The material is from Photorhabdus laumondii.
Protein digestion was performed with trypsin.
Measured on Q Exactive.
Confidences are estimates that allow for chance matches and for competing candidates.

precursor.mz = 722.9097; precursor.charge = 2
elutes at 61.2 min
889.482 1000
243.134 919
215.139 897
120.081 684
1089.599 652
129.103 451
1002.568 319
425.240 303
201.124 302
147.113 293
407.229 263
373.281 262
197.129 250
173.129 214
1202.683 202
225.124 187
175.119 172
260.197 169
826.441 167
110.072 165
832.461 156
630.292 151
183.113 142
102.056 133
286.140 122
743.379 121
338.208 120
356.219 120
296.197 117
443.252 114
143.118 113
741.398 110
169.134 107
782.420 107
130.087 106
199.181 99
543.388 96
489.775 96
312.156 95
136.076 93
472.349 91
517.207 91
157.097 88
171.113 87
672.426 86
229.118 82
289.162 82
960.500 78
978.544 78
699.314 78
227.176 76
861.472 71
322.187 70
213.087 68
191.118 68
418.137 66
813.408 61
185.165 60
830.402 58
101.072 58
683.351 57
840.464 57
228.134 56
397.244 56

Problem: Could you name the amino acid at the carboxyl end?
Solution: K = lysine.

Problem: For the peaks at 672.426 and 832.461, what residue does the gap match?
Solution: The observed gap, 160.035, agrees with the residue mass of cysteine (C) with carbamidomethylation, 160.031.

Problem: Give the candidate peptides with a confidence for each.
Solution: ELLSLGC[Carbamidomethyl]EAVLLK (prob. 99%)

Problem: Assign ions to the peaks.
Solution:
| m/z | ion |
|---|---|
| 102.056 | a1+ |
| 129.103 | y1-H2O+ |
| 130.087 | y1-NH3+ |
| 143.118 | int. LG-CO |
| 147.113 | y1+ |
| 171.113 | int. LG |
| 173.129 | int. LS-CO |
| 183.113 | int. LS-H2O |
| 199.181 | int. LL-CO |
| 201.124 | int. LS |
| 215.139 | a2+ |
| 225.124 | b2-H2O+ |
| 227.176 | int. LL |
| 243.134 | b2+ |
| 260.197 | y2+ |
| 338.208 | b3-H2O+ |
| 356.219 | b3+ |
| 373.281 | y3+ |
| 418.137 | int. GC[Carbamidomethyl]EA |
| 425.240 | b4-H2O+ |
| 443.252 | b4+ |
| 472.349 | y4+ |
| 543.388 | y5+ |
| 672.426 | y6+ |
| 832.461 | y7+ |
| 889.482 | y8+ |
| 1002.568 | y9+ |
| 1089.599 | y10+ |
| 1202.683 | y11+ |

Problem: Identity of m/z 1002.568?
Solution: Ion: y9+. m/z: 1002.568. Corresponds to the last 9 residues (LGCEAVLLK), charge 1+.

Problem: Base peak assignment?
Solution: That's y8+ at m/z 889.482, in other words the last 8 residues (GCEAVLLK), charge 1+.

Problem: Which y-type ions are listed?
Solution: y1, y2, y3, y4, y5, y6, y7, y8, y9, y10 and y11.